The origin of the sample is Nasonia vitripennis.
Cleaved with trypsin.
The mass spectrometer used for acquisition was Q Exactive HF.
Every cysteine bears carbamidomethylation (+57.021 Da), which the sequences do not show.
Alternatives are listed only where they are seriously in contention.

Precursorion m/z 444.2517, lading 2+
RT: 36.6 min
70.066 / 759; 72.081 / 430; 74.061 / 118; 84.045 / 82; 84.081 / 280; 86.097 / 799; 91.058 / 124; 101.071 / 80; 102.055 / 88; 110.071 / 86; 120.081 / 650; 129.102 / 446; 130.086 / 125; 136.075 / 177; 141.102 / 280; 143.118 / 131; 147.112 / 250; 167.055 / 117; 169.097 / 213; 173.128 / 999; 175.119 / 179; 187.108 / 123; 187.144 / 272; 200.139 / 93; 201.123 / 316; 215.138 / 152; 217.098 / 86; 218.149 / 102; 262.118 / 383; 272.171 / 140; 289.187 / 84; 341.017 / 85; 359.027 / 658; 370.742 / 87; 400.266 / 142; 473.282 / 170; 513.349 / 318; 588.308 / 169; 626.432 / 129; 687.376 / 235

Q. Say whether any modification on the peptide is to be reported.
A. Modifications to report: none.

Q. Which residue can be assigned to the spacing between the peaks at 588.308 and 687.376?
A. Spacing 99.068 -> valine (V), residue mass 99.068.

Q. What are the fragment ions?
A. 175.119 [y1] | 473.282 [y4] | 588.308 [y5] | 687.376 [y6] | 201.123 [b2] | 173.128 [a2] | 72.081 [immonium V] | 84.045 [immonium Q-NH3] | 86.097 [immonium L/I] | 101.071 [immonium Q]

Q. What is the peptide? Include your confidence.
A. SIVDGQLR
Reliability: 99%
Also possible: none close

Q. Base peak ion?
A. Assignment for m/z 173.128: a2, i.e. the first 2 residues (SI), charge 1+, minus CO.